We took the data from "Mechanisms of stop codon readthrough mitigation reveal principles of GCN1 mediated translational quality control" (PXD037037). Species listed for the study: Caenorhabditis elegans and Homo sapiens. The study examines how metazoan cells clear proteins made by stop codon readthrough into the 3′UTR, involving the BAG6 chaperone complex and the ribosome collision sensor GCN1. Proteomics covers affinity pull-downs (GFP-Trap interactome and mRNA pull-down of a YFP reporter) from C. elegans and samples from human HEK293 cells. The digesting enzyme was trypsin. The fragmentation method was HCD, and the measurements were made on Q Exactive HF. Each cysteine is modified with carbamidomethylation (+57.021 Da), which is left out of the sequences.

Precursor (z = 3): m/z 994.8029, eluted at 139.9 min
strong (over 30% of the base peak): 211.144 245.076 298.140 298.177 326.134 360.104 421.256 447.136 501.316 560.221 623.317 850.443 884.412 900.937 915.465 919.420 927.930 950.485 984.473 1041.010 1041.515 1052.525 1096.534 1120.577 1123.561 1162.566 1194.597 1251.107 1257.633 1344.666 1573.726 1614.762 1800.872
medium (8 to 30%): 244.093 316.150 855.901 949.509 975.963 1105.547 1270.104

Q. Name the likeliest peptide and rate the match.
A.
1. LSDEDVDQLLSGHNDSHGNVNISDFVR: 0.99

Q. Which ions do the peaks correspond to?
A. internal DQ = 244.093; internal DE = 245.076; b3-H2O+ = 298.140; b3+ = 316.150; internal DED = 360.104; y3+ = 421.256; internal SDED = 447.136; b5+ = 560.221; y5+ = 623.317; y7+ = 850.443; y15++ = 855.901; y16++ = 884.412; y17-NH3++ = 919.420; y17++ = 927.930; y8+ = 949.509; y18-NH3++ = 975.963; y18++ = 984.473; y19++ = 1041.010; y19++ iso1 = 1041.515; y20-NH3++ = 1096.534; y10+ = 1120.577; y21++ = 1162.566; y11+ = 1257.633; y12+ = 1344.666; y14+ = 1573.726

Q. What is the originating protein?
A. Myosin-2 essential light chain (mlc-5, Q9XVI9, Caenorhabditis elegans), residues 111 to 137.